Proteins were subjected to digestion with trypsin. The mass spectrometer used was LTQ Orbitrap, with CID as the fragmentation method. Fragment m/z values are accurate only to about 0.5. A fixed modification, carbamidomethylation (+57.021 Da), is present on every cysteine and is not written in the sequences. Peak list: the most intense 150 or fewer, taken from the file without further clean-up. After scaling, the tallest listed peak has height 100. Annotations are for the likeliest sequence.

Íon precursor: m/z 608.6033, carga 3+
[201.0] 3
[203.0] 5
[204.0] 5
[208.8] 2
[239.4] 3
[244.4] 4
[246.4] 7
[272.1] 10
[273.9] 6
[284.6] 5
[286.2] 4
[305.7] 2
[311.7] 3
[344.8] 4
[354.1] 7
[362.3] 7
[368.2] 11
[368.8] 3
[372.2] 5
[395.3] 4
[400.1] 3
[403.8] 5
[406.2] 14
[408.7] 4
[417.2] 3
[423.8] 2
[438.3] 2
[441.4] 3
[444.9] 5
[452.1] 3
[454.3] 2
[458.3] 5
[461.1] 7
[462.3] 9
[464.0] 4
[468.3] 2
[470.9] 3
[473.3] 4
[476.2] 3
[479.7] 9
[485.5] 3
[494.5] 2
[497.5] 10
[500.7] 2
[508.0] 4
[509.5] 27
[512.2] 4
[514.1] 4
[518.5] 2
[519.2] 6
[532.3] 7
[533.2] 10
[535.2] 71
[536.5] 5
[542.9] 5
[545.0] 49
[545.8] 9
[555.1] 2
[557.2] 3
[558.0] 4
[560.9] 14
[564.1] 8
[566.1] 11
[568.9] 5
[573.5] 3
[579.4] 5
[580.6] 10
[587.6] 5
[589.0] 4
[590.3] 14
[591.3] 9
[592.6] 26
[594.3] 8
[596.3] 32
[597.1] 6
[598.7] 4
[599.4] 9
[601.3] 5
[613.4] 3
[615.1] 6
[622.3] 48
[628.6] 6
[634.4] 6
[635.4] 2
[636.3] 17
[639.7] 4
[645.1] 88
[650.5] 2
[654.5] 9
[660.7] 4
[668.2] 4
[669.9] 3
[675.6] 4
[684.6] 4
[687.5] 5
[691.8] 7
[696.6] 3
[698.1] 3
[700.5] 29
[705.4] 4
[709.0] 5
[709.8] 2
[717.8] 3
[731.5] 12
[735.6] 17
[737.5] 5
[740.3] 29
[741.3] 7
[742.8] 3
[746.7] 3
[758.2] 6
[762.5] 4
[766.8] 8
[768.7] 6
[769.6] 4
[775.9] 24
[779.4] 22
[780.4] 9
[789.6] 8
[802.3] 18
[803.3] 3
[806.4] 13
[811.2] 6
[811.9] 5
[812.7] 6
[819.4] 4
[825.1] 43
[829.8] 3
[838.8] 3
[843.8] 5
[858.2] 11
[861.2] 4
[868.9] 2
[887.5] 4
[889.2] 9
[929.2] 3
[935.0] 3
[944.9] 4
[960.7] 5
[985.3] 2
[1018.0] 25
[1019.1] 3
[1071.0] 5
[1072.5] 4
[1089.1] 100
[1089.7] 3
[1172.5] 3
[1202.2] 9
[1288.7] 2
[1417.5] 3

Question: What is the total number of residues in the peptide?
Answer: It contains 17 residues.

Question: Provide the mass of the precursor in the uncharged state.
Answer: Neutral mass: 1822.788 Da; formula: (m/z − 1.00728) × 3.

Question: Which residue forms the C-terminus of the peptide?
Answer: The residue is arginine (R).

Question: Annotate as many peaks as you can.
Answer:
y3 406.2
y4 535.2
y5 622.3
y6++ 368.2
y7 806.4
y13++ 740.3
y14++ 775.9
b2 203.0
b7 705.4
b9 889.2
b11++ 545.0
b13++ 645.1
b16++ 825.1
y13-H2O++ 731.5
b13-H2O++ 636.3

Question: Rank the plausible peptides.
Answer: DSAACEAALEALSECAR (very strong)

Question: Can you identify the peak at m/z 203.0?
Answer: You are looking at b2 at m/z 203.0, which corresponds to the first 2 residues (DS), charge 1+.

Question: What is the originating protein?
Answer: methylmalonyl-CoA mutase (Amuc_1983, B2UNS8), residues 495 to 511.